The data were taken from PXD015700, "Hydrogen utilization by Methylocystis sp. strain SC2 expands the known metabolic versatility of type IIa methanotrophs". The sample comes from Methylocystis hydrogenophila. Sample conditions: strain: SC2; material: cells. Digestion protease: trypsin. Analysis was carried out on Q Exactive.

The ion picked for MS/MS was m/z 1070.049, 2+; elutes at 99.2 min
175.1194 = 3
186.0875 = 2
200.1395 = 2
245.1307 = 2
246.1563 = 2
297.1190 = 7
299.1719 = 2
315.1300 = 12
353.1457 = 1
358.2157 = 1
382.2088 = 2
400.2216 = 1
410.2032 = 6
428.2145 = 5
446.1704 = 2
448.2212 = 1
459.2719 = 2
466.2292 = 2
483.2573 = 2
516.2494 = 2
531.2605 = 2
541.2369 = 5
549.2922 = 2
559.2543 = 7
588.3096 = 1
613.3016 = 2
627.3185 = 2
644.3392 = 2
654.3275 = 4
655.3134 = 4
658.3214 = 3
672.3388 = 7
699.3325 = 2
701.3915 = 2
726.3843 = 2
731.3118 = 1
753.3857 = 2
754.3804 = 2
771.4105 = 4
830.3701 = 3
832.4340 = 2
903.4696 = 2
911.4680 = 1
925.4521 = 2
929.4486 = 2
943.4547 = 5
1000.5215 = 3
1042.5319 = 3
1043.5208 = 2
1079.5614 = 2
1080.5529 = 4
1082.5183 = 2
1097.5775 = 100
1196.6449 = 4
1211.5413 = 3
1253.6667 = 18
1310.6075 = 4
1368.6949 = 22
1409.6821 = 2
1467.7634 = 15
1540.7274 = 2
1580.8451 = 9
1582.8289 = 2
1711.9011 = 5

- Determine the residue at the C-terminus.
  The residue is arginine (R).

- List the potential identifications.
  EGQIMLVDGVPPAMIENVAR - high, 99%

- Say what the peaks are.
  y1 = 175.1194 | internal GQ = 186.0875 | internal IM = 245.1307 | y2 = 246.1563 | b3-H2O = 297.1190 | internal GQI = 299.1719 | b3 = 315.1300 | internal IML = 358.2157 | a4 = 400.2216 | b4-H2O = 410.2032 | b4 = 428.2145 | y4 = 459.2719 | a5 = 531.2605 | y10++ = 549.2922 | b5 = 559.2543 | y5 = 588.3096 | a6 = 644.3392 | b6-H2O = 654.3275 | b6-NH3 = 655.3134 | b6 = 672.3388 | y6 = 701.3915 | b7-NH3 = 754.3804 | b7 = 771.4105 | y7 = 832.4340 | y8 = 903.4696 | b9-H2O = 925.4521 | b9 = 943.4547 | y9 = 1000.5215 | b10 = 1042.5319 | y10-H2O = 1079.5614 | y10-NH3 = 1080.5529 | y10 = 1097.5775 | y11 = 1196.6449 | y12 = 1253.6667 | y13 = 1368.6949 | y14 = 1467.7634 | y15 = 1580.8451 | y16 = 1711.9011

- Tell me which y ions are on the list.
  y1, y2, y4, y5, y6, y7, y8, y9, y10, y11, y12, y13, y14, y15 and y16.

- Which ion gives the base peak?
  Assignment for m/z 1097.5775: y10, i.e. the last 10 residues (PPAMIENVAR), charge 1+.